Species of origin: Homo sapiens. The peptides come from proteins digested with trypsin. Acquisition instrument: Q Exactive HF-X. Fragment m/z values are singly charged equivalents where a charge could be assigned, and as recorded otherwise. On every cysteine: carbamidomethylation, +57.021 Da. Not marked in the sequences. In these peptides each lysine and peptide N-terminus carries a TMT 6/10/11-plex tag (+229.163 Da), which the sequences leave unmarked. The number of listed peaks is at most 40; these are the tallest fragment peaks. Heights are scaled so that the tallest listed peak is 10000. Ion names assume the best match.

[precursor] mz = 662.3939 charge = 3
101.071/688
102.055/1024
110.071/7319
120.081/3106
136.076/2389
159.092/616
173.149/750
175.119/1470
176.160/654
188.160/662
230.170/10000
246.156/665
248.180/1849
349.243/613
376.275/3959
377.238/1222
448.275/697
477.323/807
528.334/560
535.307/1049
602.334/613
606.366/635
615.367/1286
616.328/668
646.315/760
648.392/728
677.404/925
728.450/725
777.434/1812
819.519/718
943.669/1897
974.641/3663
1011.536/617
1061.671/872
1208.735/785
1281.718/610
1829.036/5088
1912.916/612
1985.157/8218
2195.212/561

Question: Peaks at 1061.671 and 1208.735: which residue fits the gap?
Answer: It works out to 147.064, which fits phenylalanine (F) (residue mass 147.068).

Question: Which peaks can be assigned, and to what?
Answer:
y(1)	376.275
y(5)	974.641
y(6)	1061.671
y(7)	1208.735
b(1)	377.238
b(2)	448.275
b(3)	535.307
b(4)	648.392
b(5)	777.434
b(7)	1011.536
a(1)	349.243
precursor	1985.157
E immonium	102.055
F immonium	120.081
whole tag	230.170

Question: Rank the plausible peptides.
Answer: FASLEFSPGSKK
How sure: secure

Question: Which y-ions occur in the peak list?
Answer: y1, y5, y6 and y7.

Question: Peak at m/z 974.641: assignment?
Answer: m/z 974.641 is due to y(5), that is, the last 5 residues (PGSKK), charge 1+.

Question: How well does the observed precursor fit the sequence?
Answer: Referenced to the computed m/z of 662.3940, the error is -0.2 ppm.

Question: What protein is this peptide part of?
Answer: ER membrane protein complex subunit 1 (EMC1, Q8N766), residues 42 to 53.